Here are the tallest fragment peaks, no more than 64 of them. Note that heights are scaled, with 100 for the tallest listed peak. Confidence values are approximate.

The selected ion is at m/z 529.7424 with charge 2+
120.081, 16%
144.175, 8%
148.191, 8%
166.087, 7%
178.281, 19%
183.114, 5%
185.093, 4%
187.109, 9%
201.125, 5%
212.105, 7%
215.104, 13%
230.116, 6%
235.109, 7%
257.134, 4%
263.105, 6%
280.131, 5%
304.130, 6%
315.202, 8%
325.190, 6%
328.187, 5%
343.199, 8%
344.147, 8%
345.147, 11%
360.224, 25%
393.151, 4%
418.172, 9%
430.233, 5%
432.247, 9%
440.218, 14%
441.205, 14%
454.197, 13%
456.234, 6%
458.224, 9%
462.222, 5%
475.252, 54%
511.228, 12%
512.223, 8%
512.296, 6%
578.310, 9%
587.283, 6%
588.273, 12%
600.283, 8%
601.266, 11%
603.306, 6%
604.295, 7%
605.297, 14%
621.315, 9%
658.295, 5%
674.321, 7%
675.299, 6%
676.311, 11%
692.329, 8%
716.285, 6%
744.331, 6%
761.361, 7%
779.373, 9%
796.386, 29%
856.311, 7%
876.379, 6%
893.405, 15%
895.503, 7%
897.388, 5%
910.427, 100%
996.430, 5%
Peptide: QTIDFSSNF (0.99)
Modifications: none
Theoretical neutral mass: 1057.4716 Da
Precursor mass error: -1.3 ppm
Intensity explained: 66%
Bond coverage: 7 of 8
Protein match: Enhancer of polycomb homolog 2 (EPC2, Q52LR7)
Location: 489-497
Residues the ladder does not order: Q1-T2
Interpreted peaks: 120.08 is F immonium | 166.09 is y1 | 212.11 is b2-H2O | 230.12 is b2 | 235.11 is int. FS | 263.11 is y2-NH3 | 280.13 is y2 | 315.20 is a3 | 325.19 is b3-H2O | 343.20 is b3 | 360.22 is c3 | 430.23 is a4 | 440.22 is b4-H2O | 441.21 is b4-NH3 | 454.20 is y4 | 458.22 is b4 | 475.25 is c4 | 587.28 is b5-H2O | 588.27 is b5-NH3 | 601.27 is y5 | 605.30 is b5 | 621.32 is c5-H | 674.32 is b6-H2O | 675.30 is b6-NH3 | 692.33 is b6 | 716.29 is y6 | 761.36 is b7-H2O | 779.37 is b7 | 796.39 is c7 | 876.38 is b8-NH3 | 893.41 is b8 | 910.43 is c8

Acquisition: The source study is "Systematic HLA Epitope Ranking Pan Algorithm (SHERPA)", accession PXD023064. The material is from Homo sapiens. The peptides went into the measurement without being digested by a protease. MS/MS on Orbitrap Fusion Lumos, fragmentation by EThcD.